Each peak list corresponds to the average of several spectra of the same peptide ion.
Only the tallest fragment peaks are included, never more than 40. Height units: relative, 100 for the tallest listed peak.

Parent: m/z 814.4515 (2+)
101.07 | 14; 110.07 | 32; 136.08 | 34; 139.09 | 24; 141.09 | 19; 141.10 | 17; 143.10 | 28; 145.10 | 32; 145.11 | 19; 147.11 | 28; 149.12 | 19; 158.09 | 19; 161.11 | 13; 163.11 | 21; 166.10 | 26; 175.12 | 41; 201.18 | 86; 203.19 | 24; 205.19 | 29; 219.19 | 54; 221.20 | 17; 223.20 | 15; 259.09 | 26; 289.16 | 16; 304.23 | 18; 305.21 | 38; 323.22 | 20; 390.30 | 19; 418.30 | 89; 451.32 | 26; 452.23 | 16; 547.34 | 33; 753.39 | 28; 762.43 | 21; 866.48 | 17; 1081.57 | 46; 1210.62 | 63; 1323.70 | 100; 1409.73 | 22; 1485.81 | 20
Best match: [iTRAQ8plex]-LESQISTLYGGR (prob. 99%)
Modifications: an iTRAQ 8-plex tag on the N-terminus
Elemental formula: C64[13C]7H118N19[15N]O23
Theoretical neutral mass: 1626.8884 Da
Cleavages seen: 7 of 11
Protein: ATP-dependent zinc metalloprotease FtsH (ftsH, P0AAI3)
Protein positions: 462-473
Species: Escherichia coli
Residues the ladder does not order: S3-Q4, S6-L8
What each peak is: imm Q (101.07), imm Y (136.08), y1-NH3 (158.09), y1 (175.12), y3 (289.16), intact tag (305.21), a1 (390.30), b1 (418.30), y4 (452.23), b2 (547.34), y7 (753.39), b4 (762.43), y8 (866.48), y10 (1081.57), y11 (1210.62)

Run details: The sample under study is from Escherichia coli. Ions fragmented via HCD.